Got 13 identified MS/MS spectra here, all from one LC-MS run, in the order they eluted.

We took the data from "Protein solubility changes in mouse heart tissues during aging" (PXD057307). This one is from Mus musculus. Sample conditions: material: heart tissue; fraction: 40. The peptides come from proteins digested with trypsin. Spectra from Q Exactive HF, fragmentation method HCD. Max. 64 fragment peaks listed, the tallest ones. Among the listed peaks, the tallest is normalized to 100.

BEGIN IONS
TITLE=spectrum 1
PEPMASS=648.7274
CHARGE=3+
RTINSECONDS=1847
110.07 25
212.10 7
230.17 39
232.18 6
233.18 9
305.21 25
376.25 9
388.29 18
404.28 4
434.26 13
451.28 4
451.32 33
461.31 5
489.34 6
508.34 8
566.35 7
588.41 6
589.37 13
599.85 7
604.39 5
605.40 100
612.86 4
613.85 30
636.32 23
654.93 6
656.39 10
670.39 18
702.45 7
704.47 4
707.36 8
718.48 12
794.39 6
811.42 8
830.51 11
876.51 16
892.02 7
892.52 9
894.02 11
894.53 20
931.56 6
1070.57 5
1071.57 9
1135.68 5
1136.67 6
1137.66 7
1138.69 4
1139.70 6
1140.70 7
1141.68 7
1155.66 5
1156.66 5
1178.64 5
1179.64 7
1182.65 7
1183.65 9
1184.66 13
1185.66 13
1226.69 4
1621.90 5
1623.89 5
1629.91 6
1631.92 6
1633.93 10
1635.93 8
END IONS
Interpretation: (tmtpro)-ESDASK(tmtpro)IPGK(tmtpro)
Estimated confidence: 0.99
Other contenders: none
Mods: a TMTpro tag on the N-terminus, a TMTpro tag on K6 and a TMTpro tag on K10
Precursor error: +4.9 ppm
Neutral mass: 1943.160 Da
Order not fixed by the main ion series: S2-D3
Peaks accounted for: 451.32 y1 +K(tmtpro), 508.34 y2 +G, 605.40 y3 +P, 718.48 y4 +I, 654.93 y7++ +ASK(tmtpro), 434.26 b1 +(tmtpro)-E, 636.32 b3 +SD, 707.36 b4 +A, 794.39 b5 +S, 1226.69 b6 +K(tmtpro), 613.85 b6++, 670.39 b7++ +I, 704.47 internal-ASK(tmtpro)I, 305.21 whole tag

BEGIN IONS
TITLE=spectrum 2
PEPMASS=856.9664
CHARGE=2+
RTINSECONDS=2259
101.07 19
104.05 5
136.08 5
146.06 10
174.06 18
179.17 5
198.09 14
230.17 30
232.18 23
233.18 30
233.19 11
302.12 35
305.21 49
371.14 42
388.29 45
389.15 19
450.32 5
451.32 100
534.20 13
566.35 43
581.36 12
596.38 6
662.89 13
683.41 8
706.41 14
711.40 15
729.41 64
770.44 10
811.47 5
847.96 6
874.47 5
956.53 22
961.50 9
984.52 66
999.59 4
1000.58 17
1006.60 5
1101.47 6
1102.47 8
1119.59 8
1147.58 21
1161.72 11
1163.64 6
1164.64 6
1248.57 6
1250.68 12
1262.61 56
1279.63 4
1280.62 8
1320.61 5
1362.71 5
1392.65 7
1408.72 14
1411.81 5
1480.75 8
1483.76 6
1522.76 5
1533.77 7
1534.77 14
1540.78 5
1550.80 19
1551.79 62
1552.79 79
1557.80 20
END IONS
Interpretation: (ac)-MQSYK(tmtpro)YDK(tmtpro)
Estimated confidence: 0.99
Other contenders: none
Mods: acetylation on the N-terminus, a TMTpro tag on K5 and a TMTpro tag on K8
Precursor error: +4.8 ppm
Neutral mass: 1711.918 Da
Order not fixed by the main ion series: none
Peaks accounted for: 451.32 y1 +K(tmtpro), 566.35 y2 +D, 729.41 y3 +Y, 1161.72 y4 +K(tmtpro), 581.36 y4++, 662.89 y5++ +Y, 1411.81 y6 +S, 706.41 y6++, 770.44 y7++ +Q, 174.06 b1 +(ac)-M, 302.12 b2 +Q, 389.15 b3 +S, 984.52 b5 +YK(tmtpro), 1147.58 b6 +Y, 1262.61 b7 +D, 711.40 y3-H2O, 371.14 b3-H2O, 534.20 b4-H2O, 146.06 a1, 956.53 a5, 1119.59 a6, 847.96 prec-H2O++, 596.38 internal-YK(tmtpro), 683.41 internal-SYK(tmtpro), 811.47 internal-QSYK(tmtpro), 874.47 internal-YK(tmtpro)YD, 101.07 imm(Q), 104.05 imm(M), 136.08 imm(Y), 305.21 whole tag

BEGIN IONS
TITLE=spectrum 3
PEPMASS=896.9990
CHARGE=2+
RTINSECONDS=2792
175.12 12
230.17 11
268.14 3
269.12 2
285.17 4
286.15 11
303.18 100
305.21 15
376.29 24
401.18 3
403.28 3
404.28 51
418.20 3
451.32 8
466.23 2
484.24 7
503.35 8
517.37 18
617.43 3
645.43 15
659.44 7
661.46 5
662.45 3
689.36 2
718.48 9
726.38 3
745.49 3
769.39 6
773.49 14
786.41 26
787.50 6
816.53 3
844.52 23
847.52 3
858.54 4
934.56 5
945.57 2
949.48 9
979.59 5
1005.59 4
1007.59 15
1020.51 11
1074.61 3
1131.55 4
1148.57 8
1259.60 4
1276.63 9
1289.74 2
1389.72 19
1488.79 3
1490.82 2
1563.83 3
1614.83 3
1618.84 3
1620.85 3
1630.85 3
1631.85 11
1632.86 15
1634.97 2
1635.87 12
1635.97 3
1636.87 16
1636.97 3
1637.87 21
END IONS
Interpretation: (tmtpro)-VLQQAYPGTIDQR
Estimated confidence: 0.99
Other contenders: none
Mods: a TMTpro tag on the N-terminus
Precursor error: +1.7 ppm
Neutral mass: 1791.983 Da
Order not fixed by the main ion series: G8-I10
Peaks accounted for: 175.12 y1 +R, 303.18 y2 +Q, 418.20 y3 +D, 689.36 y6 +GTI, 786.41 y7 +P, 949.48 y8 +Y, 1020.51 y9 +A, 1148.57 y10 +Q, 1276.63 y11 +Q, 1389.72 y12 +L, 404.28 b1 +(tmtpro)-V, 517.37 b2 +L, 645.43 b3 +Q, 773.49 b4 +Q, 844.52 b5 +A, 1007.59 b6 +Y, 1490.82 b11, 285.17 y2-H2O, 286.15 y2-NH3, 401.18 y3-NH3, 769.39 y7-NH3, 1131.55 y10-NH3, 1259.60 y11-NH3, 376.29 a1, 617.43 a3, 745.49 a4, 816.53 a5, 979.59 a6, 484.24 internal-PGTID, 305.21 whole tag

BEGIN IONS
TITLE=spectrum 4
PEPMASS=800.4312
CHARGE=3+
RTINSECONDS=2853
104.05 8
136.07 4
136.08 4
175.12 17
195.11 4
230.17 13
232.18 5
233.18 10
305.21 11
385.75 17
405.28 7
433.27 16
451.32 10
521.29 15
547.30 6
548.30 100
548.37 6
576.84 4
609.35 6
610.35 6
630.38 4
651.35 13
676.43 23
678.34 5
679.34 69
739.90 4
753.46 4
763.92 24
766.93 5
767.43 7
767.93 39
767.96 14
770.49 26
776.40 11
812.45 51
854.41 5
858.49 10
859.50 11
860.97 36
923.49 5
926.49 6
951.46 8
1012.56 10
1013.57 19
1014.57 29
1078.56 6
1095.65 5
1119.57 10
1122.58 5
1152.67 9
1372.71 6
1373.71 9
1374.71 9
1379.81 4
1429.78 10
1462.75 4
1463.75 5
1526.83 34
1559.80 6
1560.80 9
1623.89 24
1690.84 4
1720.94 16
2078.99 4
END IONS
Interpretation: (tmtpro)-QDMPPPGGYGPIDYK(tmtpro)R
Estimated confidence: 0.99
Other contenders: none
Mods: a TMTpro tag on the N-terminus and a TMTpro tag on K15
Precursor error: +4.9 ppm
Neutral mass: 2398.272 Da
Order not fixed by the main ion series: G7-Y9, P11-D13, Y14-K15
Peaks accounted for: 175.12 y1 +R, 770.49 y3 +YK(tmtpro), 385.75 y3++, 1095.65 y6 +PID, 1152.67 y7 +G, 576.84 y7++, 1429.78 y10 +GGY, 1526.83 y11 +P, 763.92 y11++, 1623.89 y12 +P, 812.45 y12++, 1720.94 y13 +P, 860.97 y13++, 926.49 y14++ +M, 433.27 b1 +(tmtpro)-Q, 548.30 b2 +D, 679.34 b3 +M, 776.40 b4 +P, 753.46 y3-NH3, 405.28 a1, 651.35 a3, 195.11 internal-PP, 104.05 imm(M), 136.08 imm(Y), 305.21 whole tag

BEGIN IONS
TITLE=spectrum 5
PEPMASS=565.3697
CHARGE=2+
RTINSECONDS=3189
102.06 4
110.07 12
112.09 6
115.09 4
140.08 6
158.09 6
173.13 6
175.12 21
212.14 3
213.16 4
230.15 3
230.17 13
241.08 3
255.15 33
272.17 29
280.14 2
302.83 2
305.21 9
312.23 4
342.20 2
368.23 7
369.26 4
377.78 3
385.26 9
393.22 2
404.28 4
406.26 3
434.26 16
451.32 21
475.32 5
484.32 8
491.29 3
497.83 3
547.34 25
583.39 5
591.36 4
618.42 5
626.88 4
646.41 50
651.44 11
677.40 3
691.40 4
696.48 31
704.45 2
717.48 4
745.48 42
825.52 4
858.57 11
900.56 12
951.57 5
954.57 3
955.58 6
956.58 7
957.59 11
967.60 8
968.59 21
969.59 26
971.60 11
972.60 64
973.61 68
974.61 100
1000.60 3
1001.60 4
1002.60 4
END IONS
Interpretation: (tmtpro)-ELVVLPR
Estimated confidence: 0.99
Other contenders: none
Mods: a TMTpro tag on the N-terminus
Precursor error: +5.1 ppm
Neutral mass: 1128.725 Da
Order not fixed by the main ion series: none
Peaks accounted for: 175.12 y1 +R, 272.17 y2 +P, 385.26 y3 +L, 484.32 y4 +V, 583.39 y5 +V, 696.48 y6 +L, 434.26 b1 +(tmtpro)-E, 547.34 b2 +L, 646.41 b3 +V, 745.48 b4 +V, 858.57 b5 +L, 158.09 y1-NH3, 255.15 y2-NH3, 368.23 y3-NH3, 406.26 a1, 618.42 a3, 717.48 a4, 312.23 internal-LVV, 102.06 imm(E), 112.09 imm(R-NH3), 305.21 whole tag

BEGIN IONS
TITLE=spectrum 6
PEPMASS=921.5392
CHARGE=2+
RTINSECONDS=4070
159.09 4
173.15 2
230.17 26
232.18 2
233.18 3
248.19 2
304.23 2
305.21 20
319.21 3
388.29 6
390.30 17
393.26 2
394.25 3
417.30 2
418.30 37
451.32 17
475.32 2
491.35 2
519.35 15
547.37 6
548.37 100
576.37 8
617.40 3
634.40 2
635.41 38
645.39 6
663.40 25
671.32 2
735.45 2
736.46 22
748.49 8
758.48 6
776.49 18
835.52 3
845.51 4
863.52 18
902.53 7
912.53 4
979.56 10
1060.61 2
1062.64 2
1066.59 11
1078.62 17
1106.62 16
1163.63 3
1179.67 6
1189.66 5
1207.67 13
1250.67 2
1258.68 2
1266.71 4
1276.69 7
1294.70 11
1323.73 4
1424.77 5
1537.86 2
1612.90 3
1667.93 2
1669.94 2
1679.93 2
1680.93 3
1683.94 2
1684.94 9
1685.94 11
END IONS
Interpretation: (tmtpro)-LTGSLSGWTSPK(tmtpro)
Estimated confidence: 0.99
Other contenders: none
Mods: a TMTpro tag on the N-terminus and a TMTpro tag on K12
Precursor error: +5.1 ppm
Neutral mass: 1841.064 Da
Order not fixed by the main ion series: G7-W8
Peaks accounted for: 451.32 y1 +K(tmtpro), 548.37 y2 +P, 635.41 y3 +S, 736.46 y4 +T, 979.56 y6 +GW, 1066.59 y7 +S, 1179.67 y8 +L, 1266.71 y9 +S, 1323.73 y10 +G, 1424.77 y11 +T, 418.30 b1 +(tmtpro)-L, 519.35 b2 +T, 576.37 b3 +G, 663.40 b4 +S, 776.49 b5 +L, 863.52 b6 +S, 1106.62 b8 +GW, 1207.67 b9 +T, 1294.70 b10 +S, 617.40 y3-H2O, 645.39 b4-H2O, 758.48 b5-H2O, 845.51 b6-H2O, 902.53 b7-H2O, 1189.66 b9-H2O, 1276.69 b10-H2O, 390.30 a1, 491.35 a2, 748.49 a5, 835.52 a6, 1078.62 a8, 912.53 prec-H2O++, 159.09 imm(W), 305.21 whole tag

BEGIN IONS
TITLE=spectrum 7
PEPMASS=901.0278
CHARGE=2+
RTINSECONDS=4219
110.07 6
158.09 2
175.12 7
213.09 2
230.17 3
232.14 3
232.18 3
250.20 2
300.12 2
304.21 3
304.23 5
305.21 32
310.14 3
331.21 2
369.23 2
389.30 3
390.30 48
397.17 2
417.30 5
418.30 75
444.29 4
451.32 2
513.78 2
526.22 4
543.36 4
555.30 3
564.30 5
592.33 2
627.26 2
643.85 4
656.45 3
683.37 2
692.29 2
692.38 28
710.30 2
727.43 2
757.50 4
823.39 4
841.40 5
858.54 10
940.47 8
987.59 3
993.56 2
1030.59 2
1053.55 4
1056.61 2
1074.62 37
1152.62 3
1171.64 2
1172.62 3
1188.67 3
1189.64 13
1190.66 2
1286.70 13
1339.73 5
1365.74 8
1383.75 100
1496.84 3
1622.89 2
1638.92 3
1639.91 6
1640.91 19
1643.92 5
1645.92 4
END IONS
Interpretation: (tmtpro)-IPPDSETTLVLVGR
Estimated confidence: 0.99
Other contenders: none
Mods: a TMTpro tag on the N-terminus
Precursor error: +5.2 ppm
Neutral mass: 1800.041 Da
Order not fixed by the main ion series: none
Peaks accounted for: 175.12 y1 +R, 232.14 y2 +G, 331.21 y3 +V, 444.29 y4 +L, 543.36 y5 +V, 656.45 y6 +L, 757.50 y7 +T, 858.54 y8 +T, 987.59 y9 +E, 1074.62 y10 +S, 1189.64 y11 +D, 1286.70 y12 +P, 643.85 y12++, 1383.75 y13 +P, 692.38 y13++, 418.30 b1 +(tmtpro)-I, 727.43 b4 +PPD, 158.09 y1-NH3, 1056.61 y10-H2O, 1171.64 y11-H2O, 1172.62 y11-NH3, 1365.74 y13-H2O, 683.37 y13-H2O++, 390.30 a1, 213.09 internal-PD, 300.12 internal-PDS, 310.14 internal-PPD, 397.17 internal-PPDS, 526.22 internal-PPDSE, 627.26 internal-PPDSET, 305.21 whole tag

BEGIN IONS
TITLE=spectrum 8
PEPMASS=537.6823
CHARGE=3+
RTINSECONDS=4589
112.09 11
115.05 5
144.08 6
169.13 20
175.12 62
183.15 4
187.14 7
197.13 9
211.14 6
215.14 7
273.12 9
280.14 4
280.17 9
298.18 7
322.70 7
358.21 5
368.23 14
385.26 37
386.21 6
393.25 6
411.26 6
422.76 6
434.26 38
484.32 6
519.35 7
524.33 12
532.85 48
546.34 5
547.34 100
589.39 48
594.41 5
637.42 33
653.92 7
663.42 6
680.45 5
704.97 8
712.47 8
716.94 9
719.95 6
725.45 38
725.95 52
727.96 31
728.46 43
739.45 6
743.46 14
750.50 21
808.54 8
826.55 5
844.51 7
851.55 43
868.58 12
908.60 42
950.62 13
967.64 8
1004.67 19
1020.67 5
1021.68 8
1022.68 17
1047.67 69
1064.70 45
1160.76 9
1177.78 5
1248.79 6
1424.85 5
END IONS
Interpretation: (tmtpro)-ELPVTLLRPLR
Estimated confidence: 0.99
Other contenders: none
Mods: a TMTpro tag on the N-terminus
Precursor error: +2.9 ppm
Neutral mass: 1610.025 Da
Order not fixed by the main ion series: L6-R8, P9-L10
Peaks accounted for: 175.12 y1 +R, 385.26 y3 +PL, 868.58 y7, 967.64 y8 +V, 484.32 y8++, 1064.70 y9 +P, 532.85 y9++, 1177.78 y10 +L, 589.39 y10++, 434.26 b1 +(tmtpro)-E, 547.34 b2 +L, 743.46 b4 +PV, 844.51 b5 +T, 368.23 y3-NH3, 524.33 y4-NH3, 637.42 y5-NH3, 750.50 y6-NH3, 851.55 y7-NH3, 950.62 y8-NH3, 1047.67 y9-NH3, 1160.76 y10-NH3, 725.45 b4-H2O, 519.35 a2, 169.13 internal-PV-CO, 183.15 internal-LP-CO, 187.14 internal-TL-CO, 197.13 internal-PV, 211.14 internal-LP, 215.14 internal-TL, 280.17 internal-PVT-H2O, 298.18 internal-PVT, 411.26 internal-LPVT, 680.45 internal-PVTLLR, 112.09 imm(R-NH3)

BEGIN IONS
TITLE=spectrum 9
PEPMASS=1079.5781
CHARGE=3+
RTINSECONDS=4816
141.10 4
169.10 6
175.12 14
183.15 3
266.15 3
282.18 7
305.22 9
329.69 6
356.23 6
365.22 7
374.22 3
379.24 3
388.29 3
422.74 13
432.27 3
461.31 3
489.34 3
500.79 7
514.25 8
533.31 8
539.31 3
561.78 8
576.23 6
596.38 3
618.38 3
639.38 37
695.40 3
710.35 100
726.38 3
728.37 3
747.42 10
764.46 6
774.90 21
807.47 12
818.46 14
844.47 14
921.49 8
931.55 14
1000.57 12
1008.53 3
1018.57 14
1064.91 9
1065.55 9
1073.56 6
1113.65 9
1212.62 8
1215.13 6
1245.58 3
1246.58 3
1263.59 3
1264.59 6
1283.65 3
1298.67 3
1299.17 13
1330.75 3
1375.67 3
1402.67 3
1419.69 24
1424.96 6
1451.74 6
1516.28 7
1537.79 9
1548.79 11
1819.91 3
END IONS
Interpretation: (tmtpro)-ALEEALSIQASPSSPPAAFGSPEGVGGHLR
Estimated confidence: 0.90
Other contenders: none
Mods: a TMTpro tag on the N-terminus
Precursor error: +10.1 ppm
Neutral mass: 3235.712 Da
Order not fixed by the main ion series: A1-L2, I8-A10, P12-S14, P16-A17, P22-E23, G24-V25, G26-L29
Peaks accounted for: 175.12 y1 +R, 539.31 y5, 695.40 y7 +GV, 921.49 y9 +PE, 1008.53 y10 +S, 1065.55 y11 +G, 1212.62 y12 +F, 1283.65 y13 +A, 1451.74 y15 +PA, 726.38 y15++, 1548.79 y16 +P, 774.90 y16++, 1819.91 y19 +PSS, 489.34 b2 +(tmtpro)-AL, 618.38 b3 +E, 747.42 b4 +E, 818.46 b5 +A, 931.55 b6 +L, 1018.57 b7 +S, 1330.75 b10 +IQA, 1000.57 b7-H2O, 1113.65 b8-H2O, 1073.56 prec-H2O+++, 266.15 internal-PPA, 305.22 whole tag

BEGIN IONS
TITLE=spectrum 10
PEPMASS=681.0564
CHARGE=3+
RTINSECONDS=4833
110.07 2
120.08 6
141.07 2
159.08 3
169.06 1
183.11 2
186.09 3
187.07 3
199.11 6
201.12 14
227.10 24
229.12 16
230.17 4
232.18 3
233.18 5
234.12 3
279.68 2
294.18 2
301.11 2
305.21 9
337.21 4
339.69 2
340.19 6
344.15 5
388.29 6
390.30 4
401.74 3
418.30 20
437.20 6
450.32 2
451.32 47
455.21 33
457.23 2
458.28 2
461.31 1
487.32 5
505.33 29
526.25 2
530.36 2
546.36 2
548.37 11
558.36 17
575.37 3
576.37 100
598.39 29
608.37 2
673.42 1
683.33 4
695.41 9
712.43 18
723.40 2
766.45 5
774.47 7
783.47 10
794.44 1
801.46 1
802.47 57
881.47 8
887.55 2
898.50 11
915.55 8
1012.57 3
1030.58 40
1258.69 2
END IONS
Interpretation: (tmtpro)-LSAPELDIDANFK(tmtpro)
Estimated confidence: 0.99
Other contenders: none
Mods: a TMTpro tag on the N-terminus and a TMTpro tag on K13
Precursor error: +4.2 ppm
Neutral mass: 2040.147 Da
Order not fixed by the main ion series: none
Peaks accounted for: 451.32 y1 +K(tmtpro), 598.39 y2 +F, 712.43 y3 +N, 783.47 y4 +A, 898.50 y5 +D, 418.30 b1 +(tmtpro)-L, 505.33 b2 +S, 576.37 b3 +A, 673.42 b4 +P, 802.47 b5 +E, 915.55 b6 +L, 1030.58 b7 +D, 1258.69 b9 +ID, 695.41 y3-NH3, 766.45 y4-NH3, 881.47 y5-NH3, 487.32 b2-H2O, 558.36 b3-H2O, 1012.57 b7-H2O, 390.30 a1, 548.37 a3, 774.47 a5, 887.55 a6, 141.07 internal-SA-H2O, 159.08 internal-SA, 186.09 internal-AN, 187.07 internal-DA, 199.11 internal-PE-CO, 201.12 internal-LD-CO, 227.10 internal-PE, 229.12 internal-LD, 301.11 internal-DAN, 340.19 internal-PEL, 344.15 internal-DID, 455.21 internal-PELD, 457.23 internal-LDID, 683.33 internal-PELDID, 120.08 imm(F), 305.21 whole tag

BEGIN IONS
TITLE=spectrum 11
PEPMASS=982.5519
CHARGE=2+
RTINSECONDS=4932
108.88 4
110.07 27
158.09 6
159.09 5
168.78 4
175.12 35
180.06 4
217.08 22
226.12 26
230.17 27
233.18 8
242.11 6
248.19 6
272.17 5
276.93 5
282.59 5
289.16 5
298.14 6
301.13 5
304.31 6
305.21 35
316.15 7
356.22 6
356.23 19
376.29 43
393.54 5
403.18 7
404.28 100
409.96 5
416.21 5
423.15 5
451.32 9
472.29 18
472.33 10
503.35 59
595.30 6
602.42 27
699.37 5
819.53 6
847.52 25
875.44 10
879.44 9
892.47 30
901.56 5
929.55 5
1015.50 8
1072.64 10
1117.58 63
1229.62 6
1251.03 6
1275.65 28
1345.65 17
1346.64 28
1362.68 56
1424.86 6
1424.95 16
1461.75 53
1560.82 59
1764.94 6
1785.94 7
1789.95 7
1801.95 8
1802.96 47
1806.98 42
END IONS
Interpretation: (tmtpro)-VVVSGTPQPSLSWFR
Estimated confidence: 0.99
Other contenders: none
Mods: a TMTpro tag on the N-terminus
Precursor error: +2.1 ppm
Neutral mass: 1963.089 Da
Order not fixed by the main ion series: G5-T6, P7-Q8, P9-L11, S12-F14
Peaks accounted for: 175.12 y1 +R, 595.30 y4 +SWF, 892.47 y7 +PSL, 1117.58 y9 +PQ, 1275.65 y11 +GT, 1362.68 y12 +S, 1461.75 y13 +V, 1560.82 y14 +V, 404.28 b1 +(tmtpro)-V, 503.35 b2 +V, 602.42 b3 +V, 847.52 b6 +SGT, 1072.64 b8 +PQ, 158.09 y1-NH3, 875.44 y7-NH3, 1345.65 y12-NH3, 376.29 a1, 819.53 a6, 226.12 internal-PQ, 159.09 imm(W), 305.21 whole tag

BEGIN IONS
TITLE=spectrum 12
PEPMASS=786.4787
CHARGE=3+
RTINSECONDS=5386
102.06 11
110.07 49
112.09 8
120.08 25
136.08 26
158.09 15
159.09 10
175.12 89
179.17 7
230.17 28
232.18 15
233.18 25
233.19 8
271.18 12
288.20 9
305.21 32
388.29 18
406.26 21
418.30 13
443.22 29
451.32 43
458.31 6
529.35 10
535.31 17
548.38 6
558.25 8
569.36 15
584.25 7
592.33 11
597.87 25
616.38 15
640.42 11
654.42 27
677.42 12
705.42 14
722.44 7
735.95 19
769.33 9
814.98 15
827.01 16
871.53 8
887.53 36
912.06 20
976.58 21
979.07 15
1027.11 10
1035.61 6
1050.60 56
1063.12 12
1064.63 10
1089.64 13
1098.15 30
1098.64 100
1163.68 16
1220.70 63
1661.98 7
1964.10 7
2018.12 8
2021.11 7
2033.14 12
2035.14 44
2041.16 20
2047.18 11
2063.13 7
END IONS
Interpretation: (tmtpro)-TEGLK(tmtpro)GIYTGLSAGLLR
Estimated confidence: 0.99
Other contenders: none
Mods: a TMTpro tag on the N-terminus and a TMTpro tag on K5
Precursor error: +7.1 ppm
Neutral mass: 2356.414 Da
Order not fixed by the main ion series: T9-G10
Peaks accounted for: 175.12 y1 +R, 288.20 y2 +L, 458.31 y4 +GL, 529.35 y5 +A, 616.38 y6 +S, 887.53 y9 +TGL, 1050.60 y10 +Y, 1163.68 y11 +I, 1220.70 y12 +G, 827.01 y13++ +K(tmtpro), 912.06 y15++ +GL, 976.58 y16++ +E, 406.26 b1 +(tmtpro)-T, 535.31 b2 +E, 592.33 b3 +G, 705.42 b4 +L, 569.36 b5++ +K(tmtpro), 597.87 b6++ +G, 654.42 b7++ +I, 735.95 b8++ +Y, 814.98 b10++ +TG, 871.53 b11++ +L, 979.07 b14++ +SAG, 1035.61 b15++ +L, 158.09 y1-NH3, 271.18 y2-NH3, 1027.11 b15-NH3++, 677.42 a4, 102.06 imm(E), 112.09 imm(R-NH3), 136.08 imm(Y), 305.21 whole tag

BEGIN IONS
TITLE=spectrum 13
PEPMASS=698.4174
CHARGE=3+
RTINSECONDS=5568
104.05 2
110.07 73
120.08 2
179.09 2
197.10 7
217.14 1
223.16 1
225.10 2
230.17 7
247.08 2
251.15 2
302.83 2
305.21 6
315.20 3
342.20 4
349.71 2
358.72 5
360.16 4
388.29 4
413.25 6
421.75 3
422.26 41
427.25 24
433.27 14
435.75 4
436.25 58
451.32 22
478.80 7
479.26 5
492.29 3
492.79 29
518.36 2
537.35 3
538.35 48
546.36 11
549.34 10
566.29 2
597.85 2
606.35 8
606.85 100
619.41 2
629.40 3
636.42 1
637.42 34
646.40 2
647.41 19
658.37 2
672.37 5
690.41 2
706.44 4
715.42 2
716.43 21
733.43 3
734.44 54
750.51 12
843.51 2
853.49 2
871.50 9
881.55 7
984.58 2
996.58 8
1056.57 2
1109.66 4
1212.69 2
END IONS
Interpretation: (tmtpro)-QITSHLLDMLVSK(tmtpro)
Estimated confidence: 0.99
Other contenders: none
Mods: a TMTpro tag on the N-terminus and a TMTpro tag on K13
Precursor error: +4.4 ppm
Neutral mass: 2092.230 Da
Order not fixed by the main ion series: none
Peaks accounted for: 451.32 y1 +K(tmtpro), 538.35 y2 +S, 637.42 y3 +V, 750.51 y4 +L, 881.55 y5 +M, 996.58 y6 +D, 1109.66 y7 +L, 433.27 b1 +(tmtpro)-Q, 546.36 b2 +I, 647.41 b3 +T, 734.44 b4 +S, 871.50 b5 +H, 436.25 b5++, 984.58 b6 +L, 492.79 b6++, 549.34 b7++ +L, 1212.69 b8 +D, 606.85 b8++, 672.37 b9++ +M, 629.40 b3-H2O, 716.43 b4-H2O, 853.49 b5-H2O, 427.25 b5-H2O++, 597.85 b8-H2O++, 518.36 a2, 619.41 a3, 706.44 a4, 843.51 a5, 197.10 internal-SH-CO, 223.16 internal-HL-CO, 225.10 internal-SH, 247.08 internal-DM, 251.15 internal-HL, 342.20 internal-LLD, 360.16 internal-LDM, 479.26 internal-HLLD, 104.05 imm(M), 110.07 imm(H), 305.21 whole tag